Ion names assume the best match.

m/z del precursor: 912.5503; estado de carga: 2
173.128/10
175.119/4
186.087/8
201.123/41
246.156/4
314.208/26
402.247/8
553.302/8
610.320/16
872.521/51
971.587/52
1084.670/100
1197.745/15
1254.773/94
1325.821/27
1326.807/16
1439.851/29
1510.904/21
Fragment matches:
175.12 y1
246.16 y2
872.52 y8
971.59 y9
1084.67 y10
1197.75 y11
1254.77 y12
1325.82 y13
1439.85 y14
1510.90 y15
201.12 b2
314.21 b3
553.30 b6-NH3
610.32 b7-NH3
173.13 a2
186.09 internal AN
Peptide: SLIANAGILVSEVVLVAR (confidence 99%)
Modified residues: none | Elemental formula: C82H146N22O24 | Mass error: -1.1 ppm | Cleavages seen: 11 of 17 | Precursor neutral mass: 1823.086 Da | Order taken from the database: S1-L2, S11-V16

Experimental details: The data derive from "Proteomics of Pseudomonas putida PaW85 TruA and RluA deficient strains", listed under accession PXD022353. The sample derives from Pseudomonas putida KT2440. Recorded for this sample: strain: PaW85 (KT2440 isogenic); material: whole cells; genotype: rluA deletion; medium: M9 glucose + casamino acids; time: mid-log phase. The digesting enzyme was trypsin. These spectra were measured on LTQ Orbitrap XL.